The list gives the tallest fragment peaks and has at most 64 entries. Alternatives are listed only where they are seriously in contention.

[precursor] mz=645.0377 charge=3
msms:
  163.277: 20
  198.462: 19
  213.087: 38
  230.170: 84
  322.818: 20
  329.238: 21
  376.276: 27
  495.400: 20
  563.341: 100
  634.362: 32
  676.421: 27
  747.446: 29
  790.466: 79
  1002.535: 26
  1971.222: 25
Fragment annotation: internal-PD = 213.087 | tag ion = 230.170 | b1 = 329.238 | y1 = 376.276 | b3 = 563.341 | y3 = 634.362 | b4 = 676.421 | y4 = 747.446 | b5 = 790.466 | b7 = 1002.535
Peptide: (tmt)-VAYINPDLALEEK(tmt)
Probability: 0.99
Elemental formula: C83[13C]8H147N17[15N]2O26
Precursor error: -3.2 ppm
Explained intensity: 82%
Bond coverage: 8 of 12
Source protein: Stress-induced-phosphoprotein 1 (stip1, Q5RKM3)
Position in protein: 351-363
Precursor neutral mass: 1932.091 Da
Stretches of unproven order: A2-Y3, P6-D7, L8-A9

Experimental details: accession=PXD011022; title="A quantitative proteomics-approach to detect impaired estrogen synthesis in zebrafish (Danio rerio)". Organism(s): Danio rerio. Sample details: material: testis; time: 21 days exposure. Digestion: trypsin. Instrument: Q Exactive.